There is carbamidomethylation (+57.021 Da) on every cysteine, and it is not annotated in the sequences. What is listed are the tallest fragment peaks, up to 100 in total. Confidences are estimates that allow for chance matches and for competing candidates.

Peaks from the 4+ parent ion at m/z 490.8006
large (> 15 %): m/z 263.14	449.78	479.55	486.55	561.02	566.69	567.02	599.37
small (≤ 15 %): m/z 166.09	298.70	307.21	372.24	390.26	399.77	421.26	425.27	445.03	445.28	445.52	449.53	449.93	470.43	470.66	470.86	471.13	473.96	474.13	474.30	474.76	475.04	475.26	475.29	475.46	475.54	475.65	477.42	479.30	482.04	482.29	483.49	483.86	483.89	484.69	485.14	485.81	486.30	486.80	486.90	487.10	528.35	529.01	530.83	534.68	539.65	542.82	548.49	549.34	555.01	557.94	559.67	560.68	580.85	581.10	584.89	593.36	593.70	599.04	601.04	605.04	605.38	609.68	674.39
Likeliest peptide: KRISKGKKGGKKKASDPF
Confidence: 0.65
Alternative assignments: something else (0.35)
Observed mass: 1959.173 Da
Ions assigned:
y1: 166.09
y2: 263.14
y13^2+: 674.39
y13^3+: 449.93
b5^2+: 307.21
b7^2+: 399.77
b11^2+: 584.89
b11^3+: 390.26
b13^3+: 475.65
b15^3+: 528.35
b16^3+: 566.69
b17^3+: 599.04
b5-17^2+: 298.70
p-18^4+: 486.30
p-17^4+: 486.55
p-17^4+ 13C: 486.80
b16^3+ 13C: 567.02
b17^3+ 13C: 599.37

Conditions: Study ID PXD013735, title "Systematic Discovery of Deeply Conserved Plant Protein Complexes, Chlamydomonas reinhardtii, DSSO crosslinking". The sample material stems from Chlamydomonas reinhardtii. Experimental condition: run type: fraction series; strain: UTEX 90; material: whole-cell native extract; treatment: DSSO crosslinking (0.5 mM, 1 hour); extract: size exclusion chromatography fraction of native extract; fraction: SEC fraction 19. Protease: chymotrypsin. Setup: Orbitrap Fusion Lumos, CID.